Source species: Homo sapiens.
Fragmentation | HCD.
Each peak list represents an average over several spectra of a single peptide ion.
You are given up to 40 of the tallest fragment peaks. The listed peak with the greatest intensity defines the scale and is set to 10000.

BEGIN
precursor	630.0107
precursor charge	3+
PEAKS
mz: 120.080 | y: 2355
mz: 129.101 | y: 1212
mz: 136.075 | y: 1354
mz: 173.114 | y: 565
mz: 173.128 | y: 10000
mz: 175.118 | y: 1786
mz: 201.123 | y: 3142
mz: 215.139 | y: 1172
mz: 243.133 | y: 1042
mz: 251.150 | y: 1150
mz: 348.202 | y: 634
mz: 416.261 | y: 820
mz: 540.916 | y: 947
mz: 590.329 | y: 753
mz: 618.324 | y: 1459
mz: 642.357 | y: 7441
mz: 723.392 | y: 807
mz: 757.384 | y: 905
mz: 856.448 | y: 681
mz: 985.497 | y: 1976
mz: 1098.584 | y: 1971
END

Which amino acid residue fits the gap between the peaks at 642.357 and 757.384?
A residue mass of 115.027, that of aspartate (D), matches the observed gap of 115.027.

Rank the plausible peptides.
SLLEPLHLEVDPEIQR
Conf.: very high, 99%

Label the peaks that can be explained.
173.13 a2, 175.12 y1, 201.12 b2, 215.14 int LE-CO, 243.13 int LE, 251.15 int LH, 348.20 int PLH, 416.26 y3, 590.33 int PLHLE, 618.32 y10++, 642.36 y5, 723.39 y12++, 757.38 y6, 856.45 y7, 985.50 y8, 1098.58 y9